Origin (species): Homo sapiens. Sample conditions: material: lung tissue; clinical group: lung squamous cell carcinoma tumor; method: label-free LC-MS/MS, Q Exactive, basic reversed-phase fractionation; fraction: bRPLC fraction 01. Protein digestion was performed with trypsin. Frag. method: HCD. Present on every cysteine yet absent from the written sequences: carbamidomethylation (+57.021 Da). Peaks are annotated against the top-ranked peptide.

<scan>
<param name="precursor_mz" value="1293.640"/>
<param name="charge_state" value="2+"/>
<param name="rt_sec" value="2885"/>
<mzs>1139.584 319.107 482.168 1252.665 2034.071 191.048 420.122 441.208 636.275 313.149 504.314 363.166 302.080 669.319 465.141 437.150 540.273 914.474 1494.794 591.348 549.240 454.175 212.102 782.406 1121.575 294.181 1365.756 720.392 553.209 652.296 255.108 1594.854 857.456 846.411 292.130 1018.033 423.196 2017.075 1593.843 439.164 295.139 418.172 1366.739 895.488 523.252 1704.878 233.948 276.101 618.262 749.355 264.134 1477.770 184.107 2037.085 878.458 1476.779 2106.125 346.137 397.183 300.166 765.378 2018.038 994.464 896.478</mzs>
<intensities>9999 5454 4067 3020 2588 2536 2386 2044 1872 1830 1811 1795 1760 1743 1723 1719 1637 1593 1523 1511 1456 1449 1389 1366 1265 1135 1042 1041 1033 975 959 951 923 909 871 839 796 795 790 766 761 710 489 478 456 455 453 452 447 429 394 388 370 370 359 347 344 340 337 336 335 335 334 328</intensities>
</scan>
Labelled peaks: 184.107 (internal PN-CO), 191.048 (b1), 212.102 (internal PN), 255.108 (b2-CH4SO), 264.134 (internal QY-CO), 292.130 (internal QY), 294.181 (y2), 295.139 (internal PNT-H2O), 302.080 (b2-NH3), 313.149 (internal PNT), 319.107 (b2), 363.166 (internal QYA), 418.172 (b3-CH4SO), 441.208 (internal PNTQ), 454.175 (a3), 465.141 (b3-NH3), 482.168 (b3), 504.314 (y4), 540.273 (internal PNTQV), 549.240 (internal PQGHE), 553.209 (b4), 591.348 (y5), 636.275 (internal PQGHES), 669.319 (internal PNTQVE), 720.392 (y6), 857.456 (y7), 914.474 (y8), 1121.575 (y10-H2O), 1139.584 (y10), 1252.665 (y11), 1365.756 (y12), 1476.779 (y13-H2O), 1477.770 (y13-NH3), 1494.794 (y13), 1593.843 (y14), 1594.854 (y14 M+1), 1704.878 (y15-NH3), 2034.071 (y18)
ID: [+43.0058]-M[+15.9949]QYAPNTQVEILPQGHESPIFK - very high
Mods: carbamylation on the N-terminus and oxidation on M1; Chemical formula: C115H176N30O36S; Calculated monoisotopic mass: 2585.2584 Da; Share of listed intensity explained: 79%; Source protein: Macrophage-capping protein (CAPG, P40121); Position in protein: 320-341; Protein's organism: Homo sapiens; Precursor neutral mass: 2585.265 Da; Stretches of unproven order: P5-Q8, P13-Q14, P19-I20, F21-K22